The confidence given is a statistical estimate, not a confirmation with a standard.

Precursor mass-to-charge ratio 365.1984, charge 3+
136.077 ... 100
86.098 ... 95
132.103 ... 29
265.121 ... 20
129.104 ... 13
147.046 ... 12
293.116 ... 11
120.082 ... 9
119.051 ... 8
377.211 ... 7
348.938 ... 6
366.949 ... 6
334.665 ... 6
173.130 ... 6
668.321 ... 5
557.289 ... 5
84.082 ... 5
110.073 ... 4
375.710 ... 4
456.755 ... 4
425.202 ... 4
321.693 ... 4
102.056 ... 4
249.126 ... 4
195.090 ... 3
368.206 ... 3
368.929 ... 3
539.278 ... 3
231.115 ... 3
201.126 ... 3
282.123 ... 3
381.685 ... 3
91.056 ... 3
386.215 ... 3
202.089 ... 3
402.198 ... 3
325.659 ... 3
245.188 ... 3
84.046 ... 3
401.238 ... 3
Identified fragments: 132.10 y_1, 245.19 y_2, 401.24 y_7^2, 293.12 b_2, 381.69 b_6^2, 425.20 b_7^2, 456.76 y_8-H2O^2, 265.12 a_2, 173.13 SL-CO internal, 195.09 GH internal, 201.13 SL internal, 282.12 GHS internal, 84.05 immonium E-H2O, 84.08 immonium K-NH3, 86.10 immonium L/I, 102.06 immonium E, 110.07 immonium H, 120.08 immonium F, 136.08 immonium Y
Candidate: YEFKGHSLL [firm]
Formula: C52H76N12O14
Precursor mass error: +11.8 ppm

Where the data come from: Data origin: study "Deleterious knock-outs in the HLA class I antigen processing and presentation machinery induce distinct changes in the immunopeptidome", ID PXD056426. The sample was taken from Homo sapiens. Data were acquired on peptides that had not been treated with a protease. Instrument: Q Exactive HF (fragmentation by HCD).